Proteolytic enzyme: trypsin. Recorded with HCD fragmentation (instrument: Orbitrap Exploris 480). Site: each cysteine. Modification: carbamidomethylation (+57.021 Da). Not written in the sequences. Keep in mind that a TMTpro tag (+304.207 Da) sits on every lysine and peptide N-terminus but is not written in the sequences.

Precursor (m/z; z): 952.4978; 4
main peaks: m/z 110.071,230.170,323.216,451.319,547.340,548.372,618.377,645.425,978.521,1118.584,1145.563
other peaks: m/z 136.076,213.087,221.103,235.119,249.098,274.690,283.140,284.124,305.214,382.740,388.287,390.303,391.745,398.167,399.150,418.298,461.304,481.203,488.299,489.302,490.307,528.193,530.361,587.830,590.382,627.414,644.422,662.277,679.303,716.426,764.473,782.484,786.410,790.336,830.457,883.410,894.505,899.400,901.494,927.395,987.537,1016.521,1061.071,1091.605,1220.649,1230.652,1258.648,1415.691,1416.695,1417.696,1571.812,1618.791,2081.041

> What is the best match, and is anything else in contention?
LEAPDADELPKGEFDPGQDTYQHPPK
Confidence: confident, 99%
Competing matches: none

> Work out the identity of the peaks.
y3	645.425
y2	548.372
immonium H	110.071
b3	618.377
y1	451.319
PKGEFD internal	978.521
b2	547.340
b15(2+)	1118.584
y3(2+)	323.216
b8	1145.563
b7	1016.521
b1	418.298
b9	1258.648
b5	830.457
y11(2+)	786.410
intact tag	305.214
PDAD internal	399.150
y4	782.484
DPGQ internal	398.167
y11	1571.812
y2(2+)	274.690
immonium Y	136.076
b11(2+)	894.505
a1	390.303
b6	901.494
HP internal	235.119
y4(2+)	391.745
PD internal	213.087
PGQ internal	283.140
b13(2+)	987.537
a3	590.382
y4-H2O	764.473
y3-H2O	627.414
PKGE internal	716.426
PDADE internal	528.193
b14(2+)	1061.071
y2-H2O	530.361
y7(2+)	587.830
a9	1230.652
APD internal	284.124
PGQDTY internal	662.277